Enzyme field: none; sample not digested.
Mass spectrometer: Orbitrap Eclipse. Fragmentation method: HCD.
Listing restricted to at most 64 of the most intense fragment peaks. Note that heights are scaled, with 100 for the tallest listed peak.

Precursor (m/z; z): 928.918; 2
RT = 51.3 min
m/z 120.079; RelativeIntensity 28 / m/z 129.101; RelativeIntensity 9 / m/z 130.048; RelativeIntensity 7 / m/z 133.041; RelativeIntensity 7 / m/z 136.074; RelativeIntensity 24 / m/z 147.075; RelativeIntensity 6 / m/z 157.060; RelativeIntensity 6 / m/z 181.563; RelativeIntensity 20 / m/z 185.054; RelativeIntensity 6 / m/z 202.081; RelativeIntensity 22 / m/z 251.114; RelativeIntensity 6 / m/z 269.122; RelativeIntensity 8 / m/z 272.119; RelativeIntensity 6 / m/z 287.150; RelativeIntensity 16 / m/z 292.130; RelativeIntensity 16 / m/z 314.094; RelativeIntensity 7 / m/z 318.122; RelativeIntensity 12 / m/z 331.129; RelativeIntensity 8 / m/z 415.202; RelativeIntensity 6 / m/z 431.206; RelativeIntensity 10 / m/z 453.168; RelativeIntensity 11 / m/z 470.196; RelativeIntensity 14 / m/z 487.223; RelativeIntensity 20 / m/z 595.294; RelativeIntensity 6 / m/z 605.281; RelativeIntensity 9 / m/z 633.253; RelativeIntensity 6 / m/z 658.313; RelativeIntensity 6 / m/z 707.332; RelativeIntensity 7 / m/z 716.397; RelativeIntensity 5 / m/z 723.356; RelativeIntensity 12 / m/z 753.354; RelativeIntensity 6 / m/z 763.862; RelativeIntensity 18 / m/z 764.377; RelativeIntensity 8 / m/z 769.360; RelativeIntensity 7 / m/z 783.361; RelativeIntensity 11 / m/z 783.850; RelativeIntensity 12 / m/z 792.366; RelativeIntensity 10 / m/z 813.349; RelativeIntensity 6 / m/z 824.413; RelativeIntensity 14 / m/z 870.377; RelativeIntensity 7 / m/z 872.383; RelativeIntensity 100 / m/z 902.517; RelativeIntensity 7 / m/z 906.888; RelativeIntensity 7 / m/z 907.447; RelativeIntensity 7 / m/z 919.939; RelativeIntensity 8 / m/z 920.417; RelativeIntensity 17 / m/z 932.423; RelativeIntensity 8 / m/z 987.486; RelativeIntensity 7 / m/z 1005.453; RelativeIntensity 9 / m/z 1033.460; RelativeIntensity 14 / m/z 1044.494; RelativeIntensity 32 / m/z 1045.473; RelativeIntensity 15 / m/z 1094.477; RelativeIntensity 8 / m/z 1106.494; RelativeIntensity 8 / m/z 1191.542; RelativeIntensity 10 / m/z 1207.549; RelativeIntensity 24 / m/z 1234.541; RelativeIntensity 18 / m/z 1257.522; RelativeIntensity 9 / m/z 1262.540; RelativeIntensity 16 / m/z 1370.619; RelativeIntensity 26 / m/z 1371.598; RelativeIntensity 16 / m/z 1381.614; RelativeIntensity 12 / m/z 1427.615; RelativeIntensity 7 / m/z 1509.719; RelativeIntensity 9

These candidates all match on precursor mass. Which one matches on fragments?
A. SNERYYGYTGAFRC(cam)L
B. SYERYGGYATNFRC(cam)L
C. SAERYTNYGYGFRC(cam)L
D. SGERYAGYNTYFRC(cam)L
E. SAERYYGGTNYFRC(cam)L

Option A, SNERYYGYTGAFRC(cam)L. A count of matched b and y ions gives 16 for A, 6 for B, 4 for C, 7 for D and 5 for E.

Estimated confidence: 0.99
Explained peaks:
- imm(F), 120.08
- imm(C(cam)), 133.04
- imm(Y), 136.07
- b2-17, 185.05
- b2, 202.08
- y2, 292.13
- b3-17, 314.09
- b3, 331.13
- y3-17, 431.21
- b4-17, 470.20
- b4, 487.22
- y4, 595.29
- b5-17, 633.25
- y6, 723.36
- y12^2, 763.86
- b13^2, 783.36
- b6, 813.35
- y7, 824.41
- b7, 870.38
- precursor-17^2, 920.42
- y8, 987.49
- y9, 1044.49
- y10, 1207.55
- a11, 1234.54
- b11, 1262.54
- y11, 1370.62
- y12-17, 1509.72